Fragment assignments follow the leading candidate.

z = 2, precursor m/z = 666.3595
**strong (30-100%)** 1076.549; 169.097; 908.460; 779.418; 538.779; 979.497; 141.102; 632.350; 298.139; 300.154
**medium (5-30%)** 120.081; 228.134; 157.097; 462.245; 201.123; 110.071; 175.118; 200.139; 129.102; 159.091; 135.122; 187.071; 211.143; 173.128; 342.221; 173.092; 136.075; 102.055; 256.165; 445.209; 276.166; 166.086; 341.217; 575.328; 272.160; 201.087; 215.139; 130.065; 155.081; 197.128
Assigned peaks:
175.12 → y1 +R
276.17 → y2 +T
462.25 → y3 +W
575.33 → y4 +I
632.35 → y5 +G
779.42 → y6 +F
908.46 → y7 +E
979.50 → y8 +A
1076.55 → y9 +P
538.78 → y9²⁺
157.10 → b2 +VG
256.17 → b3 +V
129.10 → a2
141.10 → int. PA-CO
169.10 → int. PA
173.09 → int. AE-CO
197.13 → int. VP
201.09 → int. AE
298.14 → int. PAE
445.21 → int. PAEF
102.06 → imm E
120.08 → imm F
159.09 → imm W
Match: VGVPAEFGIWTR (confidence 99%)
Formula: C63H94N16O16; Calculated mass: 1330.7034 Da; Share of listed intensity explained: 75%; Bonds covered: 10 of 11; Taxon: Mus musculus; Neutral mass: 1330.704 Da; Cleavage: one end was not made by the enzyme

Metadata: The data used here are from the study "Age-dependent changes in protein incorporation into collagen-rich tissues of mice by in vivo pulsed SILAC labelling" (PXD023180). The sample is from Mus musculus. Proteins were proteolysed with trypsin. The data were collected using HCD fragmentation.